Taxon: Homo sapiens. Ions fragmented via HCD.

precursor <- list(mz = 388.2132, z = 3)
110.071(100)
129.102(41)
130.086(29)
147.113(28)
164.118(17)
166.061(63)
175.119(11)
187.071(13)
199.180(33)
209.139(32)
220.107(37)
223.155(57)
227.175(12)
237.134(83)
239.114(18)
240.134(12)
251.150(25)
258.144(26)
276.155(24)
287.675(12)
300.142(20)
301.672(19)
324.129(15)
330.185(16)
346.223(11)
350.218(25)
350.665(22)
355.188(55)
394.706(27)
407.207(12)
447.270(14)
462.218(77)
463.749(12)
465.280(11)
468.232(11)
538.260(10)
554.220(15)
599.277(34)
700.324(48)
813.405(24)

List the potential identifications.
VHIITHGEEK
Conf.: 0.99

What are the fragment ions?
147.11 is y1, 276.16 is y2, 462.22 is y4, 599.28 is y5, 300.14 is y5 2+, 700.32 is y6, 350.67 is y6 2+, 813.41 is y7, 407.21 is y7 2+, 463.75 is y8 2+, 355.19 is y9 3+, 237.13 is b2, 350.22 is b3, 129.10 is y1-H2O, 130.09 is y1-NH3, 258.14 is y2-H2O, 209.14 is a2, 187.07 is GE internal, 199.18 is II-CO internal, 223.16 is HI-CO internal, 227.18 is II internal, 239.11 is TH internal, 251.15 is HI internal, 324.13 is HGE internal, 465.28 is HIIT internal, 110.07 is immonium H